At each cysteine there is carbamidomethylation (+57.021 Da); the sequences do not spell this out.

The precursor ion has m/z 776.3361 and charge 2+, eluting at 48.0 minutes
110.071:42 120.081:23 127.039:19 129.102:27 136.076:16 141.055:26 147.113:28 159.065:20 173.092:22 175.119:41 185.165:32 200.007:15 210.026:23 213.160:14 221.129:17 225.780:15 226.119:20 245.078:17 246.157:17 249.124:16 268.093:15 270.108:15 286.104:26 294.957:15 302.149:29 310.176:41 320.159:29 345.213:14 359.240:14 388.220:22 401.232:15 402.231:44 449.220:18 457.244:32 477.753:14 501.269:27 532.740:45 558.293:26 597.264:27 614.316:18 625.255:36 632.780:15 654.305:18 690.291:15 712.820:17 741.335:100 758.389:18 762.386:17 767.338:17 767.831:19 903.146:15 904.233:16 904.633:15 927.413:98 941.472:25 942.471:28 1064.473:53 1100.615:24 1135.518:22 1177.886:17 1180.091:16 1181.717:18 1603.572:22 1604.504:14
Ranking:
1) ATDEAHWSNMYAR (0.99)
Modifications: none
Chemical formula: C66H94N20O22S
Calculated monoisotopic mass: 1550.6572 Da
Precursor mass error: +0.3 ppm
Matched intensity: 38%
Cleavages seen: 9 of 12
Source protein: Translation initiation factor 4F, ribosome/mRNA-bridging subunit (EIF-4G) (A0A0F7SGR1)
Location: 1102-1114
Species: Phaffia rhodozyma
Order taken from the database: A1-T2, N9-Y11
Annotated peaks:
110.071 42 imm H
120.081 23 ?
127.039 19 ?
129.102 27 ?
136.076 16 imm Y
141.055 26 ?
147.113 28 ?
159.065 20 ?
173.092 22 b2
175.119 41 y1
185.165 32 ?
200.007 15 ?
210.026 23 ?
213.160 14 ?
221.129 17 ?
225.780 15 ?
226.119 20 ?
245.078 17 ?
246.157 17 y2
249.124 16 ?
268.093 15 ?
270.108 15 b3-H2O
286.104 26 ?
294.957 15 ?
302.149 29 ?
310.176 41 ?
320.159 29 ?
345.213 14 ?
359.240 14 ?
388.220 22 ?
401.232 15 ?
402.231 44 ?
449.220 18 ?
457.244 32 ?
477.753 14 ?
501.269 27 ?
532.740 45 y8++
558.293 26 ?
597.264 27 a6
614.316 18 ?
625.255 36 b6
632.780 15 y10++
654.305 18 y5
690.291 15 y11++
712.820 17 ?
741.335 100 y6
758.389 18 ?
762.386 17 ?
767.338 17 prec-H2O++
767.831 19 ?
903.146 15 ?
904.233 16 ?
904.633 15 ?
927.413 98 y7
941.472 25 ?
942.471 28 ?
1064.473 53 y8
1100.615 24 ?
1135.518 22 y9
1177.886 17 ?
1180.091 16 ?
1181.717 18 ?
1603.572 22 ?
1604.504 14 ?

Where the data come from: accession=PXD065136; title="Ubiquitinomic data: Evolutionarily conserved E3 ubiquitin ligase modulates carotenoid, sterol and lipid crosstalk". The analysed material came from Phaffia rhodozyma. The study asks how the E3 ubiquitin ligase PTR1 regulates carotenoid, sterol and lipid metabolism in the astaxanthin-producing yeast Xanthophyllomyces dendrorhous. Ubiquitinated peptides from wild-type strain CBS 6938 cells were compared with those from a PTR1-disrupted mutant. Experimental condition: strain: CBS 6938; material: cells; time: 12 h culture; extract: K-ε-GG ubiquitin remnant peptide enrichment. Enzymatic digestion was performed using trypsin. Note that the data were acquired on Q Exactive HF-X with HCD fragmentation.